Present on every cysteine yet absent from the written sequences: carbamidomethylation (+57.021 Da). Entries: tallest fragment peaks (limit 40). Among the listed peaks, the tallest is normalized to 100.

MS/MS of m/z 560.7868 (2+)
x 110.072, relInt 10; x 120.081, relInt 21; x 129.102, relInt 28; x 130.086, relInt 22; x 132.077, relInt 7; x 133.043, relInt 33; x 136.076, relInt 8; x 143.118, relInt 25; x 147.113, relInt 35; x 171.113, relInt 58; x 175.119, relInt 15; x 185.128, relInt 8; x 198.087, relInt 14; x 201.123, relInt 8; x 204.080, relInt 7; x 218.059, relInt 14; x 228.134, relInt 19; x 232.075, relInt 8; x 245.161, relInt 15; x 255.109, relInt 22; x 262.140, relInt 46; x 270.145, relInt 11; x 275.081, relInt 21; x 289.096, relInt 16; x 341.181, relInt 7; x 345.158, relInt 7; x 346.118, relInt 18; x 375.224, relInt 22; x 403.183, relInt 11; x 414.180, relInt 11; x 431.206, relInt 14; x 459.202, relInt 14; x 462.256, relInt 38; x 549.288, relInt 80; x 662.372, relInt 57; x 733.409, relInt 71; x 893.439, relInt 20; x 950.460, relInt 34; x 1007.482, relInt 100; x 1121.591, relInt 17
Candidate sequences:
1. LGGCALSSLDK (confident)
Formula: C46H81N13O17S | Precursor error: -0.3 ppm | Explained intensity: 84% | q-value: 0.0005 | Precursor neutral mass: 1119.559 Da | Residues whose order the peaks leave open: none
What each peak is: 1007.482 [y10]; 549.288 [y5]; 733.409 [y7]; 171.113 [b2]; 662.372 [y6]; 262.140 [y2]; 462.256 [y4]; 147.113 [y1]; 950.460 [y9]; 133.043 [imm. C(cam)]; 129.102 [y1-H2O]; 143.118 [a2]; 375.224 [y3]; 130.086 [y1-NH3]; 275.081 [internal GGC]; 893.439 [y8]; 228.134 [b3]; 346.118 [internal GGCA]; 289.096 [internal GCA]; 218.059 [internal GC]; 459.202 [b5]; 431.206 [a5]; 403.183 [internal SSLD]; 201.123 [internal LS]; 232.075 [internal CA]; 185.128 [internal AL]; 345.158 [internal CAL]; 204.080 [internal CA-CO]

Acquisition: Species listed for the study: Spodoptera frugiperda and Trichoplusia ni. Conditions of this sample: strain: Sf21; material: cells; extract: tryptic peptides, high pH reversed-phase prefractionated; method: MaxQuant Andromeda peak list, HCD FTMS. The protease here was trypsin. The software merged each recognised isotope cluster into one peak at charge 1.